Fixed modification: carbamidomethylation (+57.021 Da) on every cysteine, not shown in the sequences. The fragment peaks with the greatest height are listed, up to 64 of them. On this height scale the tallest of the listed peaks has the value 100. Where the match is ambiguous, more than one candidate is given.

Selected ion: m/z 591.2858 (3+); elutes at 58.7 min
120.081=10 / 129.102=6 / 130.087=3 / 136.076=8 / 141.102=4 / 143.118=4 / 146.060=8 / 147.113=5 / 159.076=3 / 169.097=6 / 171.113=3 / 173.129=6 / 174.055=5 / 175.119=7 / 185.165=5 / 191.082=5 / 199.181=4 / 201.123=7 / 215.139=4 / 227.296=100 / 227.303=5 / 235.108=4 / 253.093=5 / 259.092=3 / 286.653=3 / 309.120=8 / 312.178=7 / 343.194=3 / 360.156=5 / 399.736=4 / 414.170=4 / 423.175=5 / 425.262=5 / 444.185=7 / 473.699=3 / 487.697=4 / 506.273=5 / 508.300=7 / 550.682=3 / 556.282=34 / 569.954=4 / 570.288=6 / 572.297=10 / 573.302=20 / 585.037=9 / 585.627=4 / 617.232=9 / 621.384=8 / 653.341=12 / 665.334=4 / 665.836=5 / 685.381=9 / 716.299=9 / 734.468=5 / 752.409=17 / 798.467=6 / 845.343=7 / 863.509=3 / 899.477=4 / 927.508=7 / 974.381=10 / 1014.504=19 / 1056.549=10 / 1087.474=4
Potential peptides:
1. HDSSW[Trp->Kynurenin]VEELLM[Oxidation]LHR (confidence 0.85)
PTMs: oxidation to kynurenine on W5 and oxidation on M11
Molecular formula: C76H118N22O25S
Monoisotopic mass: 1770.8359 Da
Mass error: -0.2 ppm
Share of listed intensity explained: 32%
Observed mass: 1770.836 Da
Residues the ladder does not order: H1-D2, S3-W5
Identified fragments: 175.119 (y_1), 253.093 (b_2), 286.653 (y_4^2+), 309.120 (b_5^2+), 312.178 (y_2), 343.194 (y_5^2+), 399.736 (y_6^2+), 414.170 (b_7-H2O^2+), 423.175 (b_7^2+), 425.262 (y_3), 487.697 (b_8^2+), 508.300 (y_4-CH4SO), 569.954 (precursor-CH4SO^3+), 570.288 (precursor-CH4SO^3+ 13C), 572.297 (y_4), 617.232 (b_5), 621.384 (y_5-CH4SO), 685.381 (y_5), 716.299 (b_6), 734.468 (y_6-CH4SO), 798.467 (y_6), 845.343 (b_7), 863.509 (y_7-CH4SO), 927.508 (y_7), 974.381 (b_8), 1056.549 (y_8), 1087.474 (b_9)

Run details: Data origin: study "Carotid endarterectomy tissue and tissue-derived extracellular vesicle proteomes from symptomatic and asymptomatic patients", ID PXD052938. Origin (species): Homo sapiens. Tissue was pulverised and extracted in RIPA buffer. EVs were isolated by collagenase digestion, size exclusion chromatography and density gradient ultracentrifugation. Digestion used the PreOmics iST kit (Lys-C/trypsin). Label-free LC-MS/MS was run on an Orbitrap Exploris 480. Digestion: trypsin. Fragmentation: HCD; instrument: Orbitrap Exploris 480.